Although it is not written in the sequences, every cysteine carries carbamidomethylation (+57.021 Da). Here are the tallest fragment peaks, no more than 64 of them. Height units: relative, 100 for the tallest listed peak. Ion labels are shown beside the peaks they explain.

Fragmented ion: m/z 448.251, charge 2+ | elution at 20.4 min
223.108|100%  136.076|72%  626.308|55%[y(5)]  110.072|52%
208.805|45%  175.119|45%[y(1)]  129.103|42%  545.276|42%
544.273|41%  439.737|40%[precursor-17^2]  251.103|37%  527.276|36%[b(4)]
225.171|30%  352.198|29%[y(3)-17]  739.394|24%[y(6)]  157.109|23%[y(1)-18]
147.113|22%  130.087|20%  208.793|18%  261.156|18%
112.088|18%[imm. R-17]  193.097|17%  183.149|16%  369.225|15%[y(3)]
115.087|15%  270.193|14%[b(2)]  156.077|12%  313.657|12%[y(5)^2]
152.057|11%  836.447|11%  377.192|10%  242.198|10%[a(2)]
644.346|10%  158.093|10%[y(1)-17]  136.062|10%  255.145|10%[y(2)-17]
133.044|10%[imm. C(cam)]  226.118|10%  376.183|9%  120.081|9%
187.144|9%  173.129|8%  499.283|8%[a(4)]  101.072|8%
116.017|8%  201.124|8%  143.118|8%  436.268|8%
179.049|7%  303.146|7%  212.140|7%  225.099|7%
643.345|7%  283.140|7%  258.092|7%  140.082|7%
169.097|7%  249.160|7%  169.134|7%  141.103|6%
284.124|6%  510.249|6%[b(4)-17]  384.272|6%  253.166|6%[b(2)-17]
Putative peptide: RLPCPPR - 50%; RIPCPPR - 50%
These differ only by I and L, which have the same mass.
Measured neutral mass: 894.487 Da
Probably mixed in: SYVPADGGK (2+), giving y(1) at 147.113 | b(2) at 251.103 | y(3) at 261.156 | y(4) at 376.183 | y(6) at 544.273 | y(7) at 643.345

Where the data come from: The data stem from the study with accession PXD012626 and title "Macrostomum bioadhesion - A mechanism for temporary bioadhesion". The origin of the sample is Macrostomum lignano. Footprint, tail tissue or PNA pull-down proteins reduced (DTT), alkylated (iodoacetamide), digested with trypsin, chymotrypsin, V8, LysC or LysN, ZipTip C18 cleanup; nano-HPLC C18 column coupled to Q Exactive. Recorded for this sample: strain: DV1; material: tail tissue; extract: deglycosylated. Enzyme used for proteolysis: trypsin. Fragment spectra were generated by HCD and measured on Q Exactive.